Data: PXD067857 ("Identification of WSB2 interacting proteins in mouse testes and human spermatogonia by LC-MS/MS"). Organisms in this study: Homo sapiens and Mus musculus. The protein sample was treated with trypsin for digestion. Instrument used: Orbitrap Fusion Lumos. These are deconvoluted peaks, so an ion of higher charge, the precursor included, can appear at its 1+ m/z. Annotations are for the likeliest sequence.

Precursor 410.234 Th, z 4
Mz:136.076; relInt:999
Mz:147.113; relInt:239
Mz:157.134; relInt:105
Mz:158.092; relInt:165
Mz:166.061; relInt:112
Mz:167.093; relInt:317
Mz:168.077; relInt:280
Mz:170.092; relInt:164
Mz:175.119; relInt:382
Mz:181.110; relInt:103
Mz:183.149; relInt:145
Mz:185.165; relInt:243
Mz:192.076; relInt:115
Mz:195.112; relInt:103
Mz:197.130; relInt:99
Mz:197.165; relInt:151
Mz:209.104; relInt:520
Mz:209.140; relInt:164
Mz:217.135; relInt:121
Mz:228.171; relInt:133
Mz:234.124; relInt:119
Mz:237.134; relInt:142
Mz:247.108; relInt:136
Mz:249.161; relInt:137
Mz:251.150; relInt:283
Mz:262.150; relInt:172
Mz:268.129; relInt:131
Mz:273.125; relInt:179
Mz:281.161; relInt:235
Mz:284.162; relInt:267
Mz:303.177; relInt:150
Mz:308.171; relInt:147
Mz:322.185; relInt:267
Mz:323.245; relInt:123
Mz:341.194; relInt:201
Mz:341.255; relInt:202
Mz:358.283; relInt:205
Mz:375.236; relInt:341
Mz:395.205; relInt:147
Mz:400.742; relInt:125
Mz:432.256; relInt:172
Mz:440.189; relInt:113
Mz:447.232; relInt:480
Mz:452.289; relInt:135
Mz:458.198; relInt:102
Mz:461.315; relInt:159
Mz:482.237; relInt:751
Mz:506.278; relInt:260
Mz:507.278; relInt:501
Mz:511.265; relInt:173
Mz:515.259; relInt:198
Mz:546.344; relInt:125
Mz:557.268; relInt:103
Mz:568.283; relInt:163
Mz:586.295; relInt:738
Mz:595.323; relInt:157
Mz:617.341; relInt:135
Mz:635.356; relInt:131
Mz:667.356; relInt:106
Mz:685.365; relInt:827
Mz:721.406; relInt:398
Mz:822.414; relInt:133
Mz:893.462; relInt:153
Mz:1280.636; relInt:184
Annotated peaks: y1+ +K at 147.113 | y2+ +H[Carbamidomethyl] at 341.194 | y4+ +SS at 515.259 | y5+ +A at 586.295 | y6+ +V at 685.365 | y8+ +AH at 893.462 | y8++ at 447.232 | b2+ +KV at 228.171 | b3+ +I at 341.255 | y5-H2O+ at 568.283 | y6-H2O+ at 667.356 | y11-NH3+ at 1280.636 | b3-H2O+ at 323.245 | b4-NH3+ at 452.289 | internal AHV at 308.171 | internal HVAS at 395.205 | internal ASSH[Carbamidomethyl] at 440.189 | Imm-Y at 136.076
Peptide matches:
#1 KVIQYLAHVASSH[Carbamidomethyl]K (confidence 90%)
Modifications: carbamidomethylation on H13; Calculated mass: 1636.9049 Da; Bonds covered: 8 of 13; Precursor neutral mass: 1636.907 Da; Order not shown by the fragments: K1-V2, Q4-L6, A7-H8